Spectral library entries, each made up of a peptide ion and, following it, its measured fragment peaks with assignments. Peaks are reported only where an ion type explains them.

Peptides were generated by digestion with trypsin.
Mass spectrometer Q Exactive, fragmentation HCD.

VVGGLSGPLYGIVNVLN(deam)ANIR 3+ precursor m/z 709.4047
{155.081, 5}(GP internal) {171.113, 10}(GL internal) {171.149, 46}(a2) {175.119, 24}(y1) {183.113, 6}(LS-H2O internal) {185.165, 17}(IV-CO internal) {186.124, 16}(VN-CO internal) {199.144, 10}(b2) {200.139, 18}(NI-CO internal) {201.124, 8}(LS internal)
{213.160, 7}(IV internal) {214.119, 37}(VN internal) {228.134, 19}(NI internal) {313.187, 6}(b4) {327.203, 7}(IVN internal) {402.245, 6}(y3) {473.284, 66}(y4) {588.310, 89}(y5) {701.395, 100}(y6) {780.464, 9}(b9)
{800.463, 22}(y7) {897.476, 20}(y8-NH3) {914.507, 55}(y8) {1000.546, 20}(b11) {1001.550, 25}(b11 isotope) {1013.574, 20}(y9) {1183.677, 8}(y11)
Estimated confidence: secure

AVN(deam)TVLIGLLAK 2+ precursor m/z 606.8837
{84.081, 11}(imm. K-NH3) {86.097, 55}(imm. L/I) {129.102, 19}(y1-H2O) {130.086, 6}(y1-NH3) {143.118, 100}(a2) {147.113, 11}(y1) {157.134, 3}(LA-CO internal) {171.113, 29}(b2) {185.128, 3}(LA internal) {185.165, 4}(VL-CO internal)
{189.087, 6}(N(deam)T-CO internal) {199.180, 6}(LI-CO internal) {201.124, 5}(y2-NH3) {213.160, 4}(VL internal) {217.082, 10}(N(deam)T internal) {218.150, 10}(y2) {227.175, 4}(LI internal) {284.197, 7}(LIG internal) {298.139, 11}(VN(deam)T-H2O internal) {316.150, 9}(VN(deam)T internal)
{331.234, 7}(y3) {355.234, 3}(GLLA internal) {369.176, 4}(b4-H2O) {383.265, 3}(VLIG internal) {397.281, 4}(LIGL internal) {429.233, 8}(N(deam)TVL internal) {444.318, 3}(y4) {501.340, 16}(y5) {614.423, 15}(y6) {712.422, 4}(b7)
{727.507, 19}(y7) {826.577, 10}(y8) {927.616, 4}(y9) {1042.650, 26}(y10)
Estimated confidence: secure

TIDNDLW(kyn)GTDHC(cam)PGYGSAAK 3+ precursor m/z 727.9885
{187.144, 100}(a2) {197.128, 12}(b2-H2O) {201.123, 3}(y2-NH3) {215.139, 13}(b2) {218.150, 6}(y2) {229.118, 2}(ID internal) {230.077, 8}(DN internal) {289.187, 4}(y3) {330.165, 3}(b3) {343.160, 2}(IDN internal)
{345.104, 23}(DND internal) {376.219, 3}(y4) {433.240, 7}(y5) {458.188, 4}(IDND internal) {524.237, 2}(y10²⁺) {596.303, 2}(y6) {653.324, 3}(y7) {660.784, 5}(y13²⁺) {747.310, 4}(y14-NH3²⁺) {747.811, 4}(y14-NH3²⁺ isotope)
{750.377, 24}(y8) {755.821, 3}(y14²⁺) {803.359, 2}(y15-H2O²⁺) {812.358, 3}(y15²⁺) {812.865, 4}(y15²⁺ isotope) {869.877, 2}(y16²⁺) {870.378, 2}(y16²⁺ isotope) {910.407, 7}(y9) {918.392, 2}(y17-NH3²⁺) {926.898, 3}(y17²⁺)
{975.408, 4}(y18-H2O²⁺) {975.905, 7}(y18-NH3²⁺) {984.413, 9}(y18²⁺) {984.913, 15}(y18²⁺ isotope) {1047.467, 5}(y10) {1162.493, 3}(y11) {1320.563, 6}(y13) {1493.622, 2}(y14-NH3) {1510.638, 2}(y14)
Estimated confidence: probable